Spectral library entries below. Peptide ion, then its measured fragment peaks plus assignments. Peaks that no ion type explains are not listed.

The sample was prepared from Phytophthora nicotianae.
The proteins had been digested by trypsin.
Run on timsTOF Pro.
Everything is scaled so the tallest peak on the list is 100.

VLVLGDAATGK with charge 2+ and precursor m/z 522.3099
213.160 1 (b2) | 305.185 3 (y3) | 312.229 4 (b3) | 376.222 5 (y4) | 447.256 5 (y5) |
562.288 3 (y6) | 619.306 61 (y7) | 714.383 4 (y8-H2O) | 732.392 89 (y8) | 813.455 3 (y9-H2O) |
831.457 100 (y9) | 944.537 21 (y10)
Estimated probability: 99%

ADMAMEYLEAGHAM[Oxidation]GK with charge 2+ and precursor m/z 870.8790
389.151 2 (b4) | 520.189 1 (b5) | 559.264 1 (y5) | 616.289 2 (y6) | 649.238 1 (b6) |
687.325 4 (y7) | 752.369 1 (y8-CH4SO) | 812.305 2 (b7) | 816.370 4 (y8) | 925.383 1 (b8) |
929.458 3 (y9) | 1092.517 7 (y10) | 1221.555 3 (y11) | 1352.597 3 (y12) | 1423.644 3 (y13) |
1740.744 100 (precursor)
Estimated probability: 99%

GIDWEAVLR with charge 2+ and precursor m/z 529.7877
274.120 2 (int. DW-CO) | 286.141 2 (b3) | 288.207 1 (y2) | 302.113 3 (int. DW) | 316.132 1 (int. WE) |
387.277 3 (y3) | 458.311 20 (y4) | 502.199 1 (int. DWEA) | 569.345 4 (y5-H2O) | 587.355 43 (y5) |
601.272 2 (b5) | 672.301 1 (b6) | 756.409 3 (y6-NH3) | 773.436 47 (y6) | 870.450 7 (y7-H2O) |
888.464 100 (y7)
Estimated probability: 99%